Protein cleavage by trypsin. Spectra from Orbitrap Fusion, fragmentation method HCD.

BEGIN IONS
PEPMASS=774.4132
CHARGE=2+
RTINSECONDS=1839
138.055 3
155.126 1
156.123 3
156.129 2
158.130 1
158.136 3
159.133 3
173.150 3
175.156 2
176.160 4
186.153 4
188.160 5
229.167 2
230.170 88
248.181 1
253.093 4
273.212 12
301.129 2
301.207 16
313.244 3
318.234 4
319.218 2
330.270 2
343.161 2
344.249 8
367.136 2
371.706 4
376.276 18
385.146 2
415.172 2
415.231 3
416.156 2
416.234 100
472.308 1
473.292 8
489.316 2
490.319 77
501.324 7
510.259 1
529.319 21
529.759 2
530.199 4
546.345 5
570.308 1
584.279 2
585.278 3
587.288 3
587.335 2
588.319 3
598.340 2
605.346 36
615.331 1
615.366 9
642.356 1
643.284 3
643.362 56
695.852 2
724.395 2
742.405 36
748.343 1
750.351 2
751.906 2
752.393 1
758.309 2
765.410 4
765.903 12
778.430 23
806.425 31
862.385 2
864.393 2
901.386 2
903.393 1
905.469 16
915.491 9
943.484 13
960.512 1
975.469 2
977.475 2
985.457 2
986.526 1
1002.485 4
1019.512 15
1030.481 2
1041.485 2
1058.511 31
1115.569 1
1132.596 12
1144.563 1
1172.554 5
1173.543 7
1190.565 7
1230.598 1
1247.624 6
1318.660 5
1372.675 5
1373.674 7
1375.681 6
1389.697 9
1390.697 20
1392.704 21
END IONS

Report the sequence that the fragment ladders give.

With a charge of 2+, the precursor at m/z 774.4132 amounts to 1546.812 Da as a neutral molecule.

y series | from C-terminus | start H2O + H+ (19.018):
y1 376.276: +357.258 = K(+229.16)
y2 490.319: +114.043 = N
y3 605.346: +115.027 = D
y4 742.405: +137.059 = H
y5 905.469: +163.064 = Y
y6 1019.512: +114.043 = N
y7 1132.596: +113.084 = L/I
y8 1247.624: +115.028 = D
From: last y ion; to: whole peptide (MH+); difference: 300.20 = A with the terminal +229.16

Series: b; read from: N-terminus; start: a proton (1.007):
b1 301.207: +300.200 = A with the terminal +229.16
b2 416.234: +115.027 = D
b3 529.319: +113.085 = L/I
b4 643.362: +114.043 = N
b5 806.425: +163.063 = Y
b6 943.484: +137.059 = H
b7 1058.511: +115.027 = D
b8 1172.554: +114.043 = N
From: last b ion; to: whole peptide (MH+ - H2O); difference: 357.25 = K(+229.16)

So the match is [TMT6plex]-ADINYHDNK[TMT6plex], and its mass works out to 1546.815 Da. Caveat: nothing in these steps tells L from I.

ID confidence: very high, 99%
Fragment ions:
376.276  y1
490.319  y2
605.346  y3
742.405  y4
371.706  y4++
905.469  y5
1019.512  y6
510.259  y6++
1132.596  y7
1247.624  y8
301.207  b1
416.234  b2
529.319  b3
643.362  b4
806.425  b5
943.484  b6
1058.511  b7
529.759  b7++
1172.554  b8
472.308  y2-H2O
473.292  y2-NH3
587.335  y3-H2O
588.319  y3-NH3
724.395  y4-H2O
1002.485  y6-NH3
1115.569  y7-NH3
1230.598  y8-NH3
1041.485  b7-NH3
273.212  a1
501.324  a3
615.366  a4
778.430  a5
915.491  a6
1144.563  a8
765.410  precursor-H2O++
765.903  precursor-NH3++
253.093  int(HD)
301.129  int(YH)
343.161  int(DIN)
367.136  int(HDN)
415.172  int(NYH)
416.156  int(YHD)
530.199  int(NYHD)
230.170  cleaved tag